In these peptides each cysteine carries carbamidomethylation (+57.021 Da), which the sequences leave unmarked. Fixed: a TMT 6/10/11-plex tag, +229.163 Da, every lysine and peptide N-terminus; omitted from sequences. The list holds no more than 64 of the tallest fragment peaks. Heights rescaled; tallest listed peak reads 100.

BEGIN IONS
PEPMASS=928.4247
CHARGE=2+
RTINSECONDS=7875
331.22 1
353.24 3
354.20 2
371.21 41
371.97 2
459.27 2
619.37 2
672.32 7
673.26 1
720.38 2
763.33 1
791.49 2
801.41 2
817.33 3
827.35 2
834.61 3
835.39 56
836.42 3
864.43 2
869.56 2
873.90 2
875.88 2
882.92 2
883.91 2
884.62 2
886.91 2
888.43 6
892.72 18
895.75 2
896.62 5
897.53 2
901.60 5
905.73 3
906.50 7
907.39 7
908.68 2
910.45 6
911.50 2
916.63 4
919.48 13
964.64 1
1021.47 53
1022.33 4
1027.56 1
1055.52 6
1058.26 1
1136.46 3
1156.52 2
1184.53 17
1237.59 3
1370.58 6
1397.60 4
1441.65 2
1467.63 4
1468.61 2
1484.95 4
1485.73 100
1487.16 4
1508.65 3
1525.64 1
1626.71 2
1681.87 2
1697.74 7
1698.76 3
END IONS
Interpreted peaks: y3 (371.21); y5 (672.32); y8 (1021.47); y9 (1136.46); y10 (1237.59); y11 (1397.60); b1 (331.22); b2 (459.27); b3 (619.37); b4 (720.38); b5 (835.39); b7 (1055.52); b8 (1184.53); b9 (1370.58); b10 (1485.73); b12 (1681.87); y3-H2O (353.24); y12-NH3 (1508.65); b5-H2O (817.33); b10-H2O (1467.63); a6 (864.43); precursor-H2O^2+ (919.48); y5 M+1 (673.26); b5 M+1 (836.42); y8 M+1 (1022.33)
Assignment: TQCTDGYEWDPVR, 0.99
Modifications: only the fixed ones
Chemical formula: C77[13C]4H119N20[15N]O27S
Matched intensity: 73%
Backbone bonds with an ion: 10 of 12
Organism: Rattus norvegicus

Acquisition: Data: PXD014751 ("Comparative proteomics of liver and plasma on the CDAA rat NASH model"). Sample from Rattus norvegicus. Experimental condition: strain: Han Wistar (RjHan:WI); time: 12 weeks on diet; diet: CDAA and CSAA animals mixed in one TMT plex. Cleaved with trypsin. Acquisition: CID on Orbitrap Fusion Lumos. Low-resolution MS/MS; allow 0.5 m/z on fragment masses.